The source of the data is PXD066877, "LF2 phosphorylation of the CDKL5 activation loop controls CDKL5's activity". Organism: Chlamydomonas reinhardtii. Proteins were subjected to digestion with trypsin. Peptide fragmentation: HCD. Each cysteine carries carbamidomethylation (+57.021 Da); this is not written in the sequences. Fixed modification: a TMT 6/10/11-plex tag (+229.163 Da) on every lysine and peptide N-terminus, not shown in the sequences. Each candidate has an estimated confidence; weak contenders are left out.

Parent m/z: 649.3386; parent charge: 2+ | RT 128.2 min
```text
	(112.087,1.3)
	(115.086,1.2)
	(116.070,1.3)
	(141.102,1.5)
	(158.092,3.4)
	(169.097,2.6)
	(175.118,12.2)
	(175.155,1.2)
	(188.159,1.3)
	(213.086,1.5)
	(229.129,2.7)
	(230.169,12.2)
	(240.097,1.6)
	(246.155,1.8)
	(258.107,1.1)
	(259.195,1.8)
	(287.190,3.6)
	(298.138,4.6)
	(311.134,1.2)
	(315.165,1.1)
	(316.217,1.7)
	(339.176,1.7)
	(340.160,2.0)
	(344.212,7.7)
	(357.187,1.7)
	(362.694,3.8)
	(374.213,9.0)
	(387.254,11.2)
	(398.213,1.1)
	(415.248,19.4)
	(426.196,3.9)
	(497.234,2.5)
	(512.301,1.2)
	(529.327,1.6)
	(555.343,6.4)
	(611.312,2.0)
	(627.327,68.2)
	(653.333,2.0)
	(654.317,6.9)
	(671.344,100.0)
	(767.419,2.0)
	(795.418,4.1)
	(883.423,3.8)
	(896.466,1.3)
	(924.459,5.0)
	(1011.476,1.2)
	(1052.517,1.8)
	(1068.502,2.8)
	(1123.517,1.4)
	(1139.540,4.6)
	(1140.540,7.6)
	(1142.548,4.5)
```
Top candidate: GGAPDPAEQAR - very strong
Formula: C51[13C]4H89N16[15N]O19 | Theoretical neutral mass: 1296.6625 Da | Precursor mass error: +0.1 ppm | Explained intensity: 87% | Cleavages seen: 9 of 10 | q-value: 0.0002 | Protein match: Cilia- and flagella-associated protein 69 ARM repeats domain-containing protein (CHLRE_03g168200v5, A0A2K3DWV9) | Position in protein: 202-212 | Species: Chlamydomonas reinhardtii | Neutral mass: 1296.663 Da | Order not fixed by the main ion series: P6-A7
Ions assigned: 112.09 -> immonium R-NH3 | 141.10 -> internal-AP-CO | 158.09 -> y1-NH3 | 169.10 -> internal-AP | 175.12 -> y1 | 213.09 -> internal-PD | 229.13 -> y2-NH3 | 230.17 -> intact tag | 240.10 -> internal-EQ-H2O | 246.16 -> y2 | 258.11 -> internal-EQ | 259.20 -> a1 | 287.19 -> b1 | 298.14 -> internal-PAE | 316.22 -> a2 | 344.21 -> b2 | 357.19 -> y3-NH3 | 374.21 -> y3 | 387.25 -> a3 | 415.25 -> b3 | 426.20 -> internal-PAEQ | 497.23 -> y10-H2O(2+) | 512.30 -> b4 | 627.33 -> b5 | 653.33 -> y6-H2O | 654.32 -> y6-NH3 | 671.34 -> y6 | 767.42 -> a7 | 795.42 -> b7 | 883.42 -> y8 | 896.47 -> a8 | 924.46 -> b8 | 1011.48 -> y10 | 1052.52 -> b9